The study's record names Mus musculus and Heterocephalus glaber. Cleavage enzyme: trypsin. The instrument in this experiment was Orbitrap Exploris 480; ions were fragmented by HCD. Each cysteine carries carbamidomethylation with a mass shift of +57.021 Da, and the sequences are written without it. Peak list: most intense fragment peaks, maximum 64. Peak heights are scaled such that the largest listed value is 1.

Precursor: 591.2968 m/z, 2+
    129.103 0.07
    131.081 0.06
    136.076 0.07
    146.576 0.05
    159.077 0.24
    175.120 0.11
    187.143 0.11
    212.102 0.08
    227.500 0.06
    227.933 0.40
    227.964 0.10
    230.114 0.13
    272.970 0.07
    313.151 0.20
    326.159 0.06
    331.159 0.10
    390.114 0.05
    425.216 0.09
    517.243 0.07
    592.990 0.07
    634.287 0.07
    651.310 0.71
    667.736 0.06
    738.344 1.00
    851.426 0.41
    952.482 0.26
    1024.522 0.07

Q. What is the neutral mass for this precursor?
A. Using (m/z − 1.00728) × 2, the mass is 1180.579 Da.

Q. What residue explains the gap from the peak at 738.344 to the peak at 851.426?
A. Gap of 113.082 observed, consistent with residue mass 113.084 for leucine or isoleucine (L/I).

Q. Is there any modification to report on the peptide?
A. No.

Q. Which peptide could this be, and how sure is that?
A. TGATLSPESYR (0.99)

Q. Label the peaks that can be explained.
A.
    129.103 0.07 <unassigned>
    131.081 0.06 <a2>
    136.076 0.07 <imm(Y)>
    146.576 0.05 <unassigned>
    159.077 0.24 <b2>
    175.120 0.11 <y1>
    187.143 0.11 <unassigned>
    212.102 0.08 <b3-H2O>
    227.500 0.06 <unassigned>
    227.933 0.40 <unassigned>
    227.964 0.10 <unassigned>
    230.114 0.13 <b3>
    272.970 0.07 <unassigned>
    313.151 0.20 <b4-H2O>
    326.159 0.06 <y5++>
    331.159 0.10 <b4>
    390.114 0.05 <unassigned>
    425.216 0.09 <y3>
    517.243 0.07 <unassigned>
    592.990 0.07 <unassigned>
    634.287 0.07 <y5-NH3>
    651.310 0.71 <y5>
    667.736 0.06 <unassigned>
    738.344 1.00 <y6>
    851.426 0.41 <y7>
    952.482 0.26 <y8>
    1024.522 0.07 <unassigned>

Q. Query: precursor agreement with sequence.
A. The calculated m/z comes out at 591.2935, for an error of +5.6 ppm.

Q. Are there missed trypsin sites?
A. Missed sites: 0.

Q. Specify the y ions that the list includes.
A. y1, y3, y5, y6, y7 and y8.